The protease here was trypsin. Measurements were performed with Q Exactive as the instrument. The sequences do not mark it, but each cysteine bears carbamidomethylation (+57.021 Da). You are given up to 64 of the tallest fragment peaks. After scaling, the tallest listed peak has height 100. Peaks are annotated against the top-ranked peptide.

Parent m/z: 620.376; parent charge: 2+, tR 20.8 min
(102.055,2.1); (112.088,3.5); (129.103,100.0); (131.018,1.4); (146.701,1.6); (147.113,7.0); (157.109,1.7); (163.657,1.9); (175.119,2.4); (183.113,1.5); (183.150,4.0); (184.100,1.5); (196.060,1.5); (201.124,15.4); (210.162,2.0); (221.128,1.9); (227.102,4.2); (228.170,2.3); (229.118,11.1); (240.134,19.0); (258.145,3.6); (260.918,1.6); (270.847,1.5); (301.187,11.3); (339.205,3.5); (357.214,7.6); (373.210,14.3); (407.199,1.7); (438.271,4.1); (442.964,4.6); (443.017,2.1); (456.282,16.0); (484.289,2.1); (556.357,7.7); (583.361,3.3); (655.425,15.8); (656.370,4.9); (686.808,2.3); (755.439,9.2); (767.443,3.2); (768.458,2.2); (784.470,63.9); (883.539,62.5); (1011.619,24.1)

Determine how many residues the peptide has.
Residues: 11.

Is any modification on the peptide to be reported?
No, none to report.

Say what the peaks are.
| m/z | ion |
|---|---|
| 147.113 | y1 +K |
| 301.187 | y3 +PG |
| 556.357 | y5 +VR |
| 655.425 | y6 +V |
| 784.470 | y7 +E |
| 883.539 | y8 +V |
| 229.118 | b2 +VE |
| 357.214 | b3 +K |
| 456.282 | b4 +V |
| 129.103 | y1-H2O |
| 767.443 | y7-NH3 |
| 339.205 | b3-H2O |
| 438.271 | b4-H2O |
| 201.124 | a2 |
| 228.170 | internal KV |
| 240.134 | internal EK-H2O |
| 258.145 | internal EK |
| 484.289 | internal EVVR |
| 102.055 | imm. E |
| 112.088 | imm. R-NH3 |

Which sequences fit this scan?
VEKVEVVRPGK
Estimated confidence: 0.99

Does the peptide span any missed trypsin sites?
1: after K3.

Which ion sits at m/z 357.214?
The peak at m/z 357.214 is assigned to b3, which represents the first 3 residues (VEK), charge 1+.